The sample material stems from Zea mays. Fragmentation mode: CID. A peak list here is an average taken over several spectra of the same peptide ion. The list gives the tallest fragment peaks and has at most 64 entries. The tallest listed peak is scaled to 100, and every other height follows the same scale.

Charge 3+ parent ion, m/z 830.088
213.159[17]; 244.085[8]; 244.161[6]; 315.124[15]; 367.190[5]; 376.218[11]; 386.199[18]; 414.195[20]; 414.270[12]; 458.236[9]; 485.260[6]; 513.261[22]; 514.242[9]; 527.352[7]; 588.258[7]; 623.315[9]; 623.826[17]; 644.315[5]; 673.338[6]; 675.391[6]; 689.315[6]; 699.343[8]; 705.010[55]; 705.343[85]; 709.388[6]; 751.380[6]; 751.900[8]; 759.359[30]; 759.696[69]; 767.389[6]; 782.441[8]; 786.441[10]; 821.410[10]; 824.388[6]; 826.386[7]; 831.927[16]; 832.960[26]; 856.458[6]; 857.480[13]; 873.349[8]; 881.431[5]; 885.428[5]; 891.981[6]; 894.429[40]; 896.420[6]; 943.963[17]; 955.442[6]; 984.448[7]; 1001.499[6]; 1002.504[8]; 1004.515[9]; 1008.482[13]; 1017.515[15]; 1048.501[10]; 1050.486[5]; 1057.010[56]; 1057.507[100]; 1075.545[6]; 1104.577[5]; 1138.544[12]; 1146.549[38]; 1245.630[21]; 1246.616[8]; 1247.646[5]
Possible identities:
1. VLYPEVGGGTLDSHHAFIVEYGK	90%
Elemental formula: C115H170N28O34
Calculated monoisotopic mass: 2487.2434 Da
Intensity explained: 52%
Cleavages seen: 7 of 22
Order not fixed by the main ion series: V1-L2, G7-D12, S13-E20, Y21-K23
Assigned peaks:
y20(2+)+i 1057.507
y20(3+)+i 705.343
y21(3+)+i 759.696
y20(2+) 1057.010
y20(3+) 705.010
y17(2+) 894.429
y21(3+) 759.359
b2 213.159
y18(2+) 943.963
y19(2+) 1008.482
y21(2+) 1138.544
b3 376.218
y20-17(2+) 1048.501
y17-18(2+) 885.428
y11(2+) 644.315
y3 367.190